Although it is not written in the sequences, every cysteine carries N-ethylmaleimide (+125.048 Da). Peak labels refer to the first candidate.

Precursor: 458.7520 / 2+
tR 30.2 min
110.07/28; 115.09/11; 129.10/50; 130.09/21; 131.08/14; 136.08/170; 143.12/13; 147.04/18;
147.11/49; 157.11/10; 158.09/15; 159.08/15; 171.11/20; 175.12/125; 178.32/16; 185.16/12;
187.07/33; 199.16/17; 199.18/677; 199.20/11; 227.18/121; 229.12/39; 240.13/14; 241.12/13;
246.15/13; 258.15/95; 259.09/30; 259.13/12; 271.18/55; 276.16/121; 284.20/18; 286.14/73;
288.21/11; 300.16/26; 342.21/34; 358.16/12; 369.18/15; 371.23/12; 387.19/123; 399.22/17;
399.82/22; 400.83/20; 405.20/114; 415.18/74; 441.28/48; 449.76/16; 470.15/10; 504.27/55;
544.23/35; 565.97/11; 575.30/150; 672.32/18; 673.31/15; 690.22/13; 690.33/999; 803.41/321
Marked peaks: {"y1-H2O": 129.10, "y1-NH3": 130.09, "int(AV-CO)": 143.12, "y1": 147.11, "int(DA-CO)": 159.08, "int(AV)": 171.11, "int(DA)": 187.07, "a2": 199.18, "b2": 227.18, "int(ID)": 229.12, "y2-H2O": 258.15, "int(EE)": 259.09, "y2-NH3": 259.13, "y2": 276.16, "int(DAV)": 286.14, "int(IDA)": 300.16, "b3": 342.21, "int(VEE)": 358.16, "y3-H2O": 387.19, "int(IDAV)": 399.22, "y3": 405.20, "int(DAVE)": 415.18, "y4": 504.27, "y5": 575.30, "y6-H2O": 672.32, "y6-NH3": 673.31, "y6": 690.33, "y7": 803.41}
Ranked matches: {"IIDAVEEK": "99%"}
Formula: C40H69N9O15
Theoretical neutral mass: 915.4913 Da
Precursor error: -2.0 ppm
Share of listed intensity explained: 81%

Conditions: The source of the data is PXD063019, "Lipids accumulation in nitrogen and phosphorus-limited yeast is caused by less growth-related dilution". The study's record names Yarrowia lipolytica and Rhodotorula toruloides. Conditions of this sample: strain: IFO0880; material: cells; method: label-free data-dependent acquisition, Orbitrap Fusion Lumos. Peptides were generated by digestion with trypsin. The fragments were produced by HCD.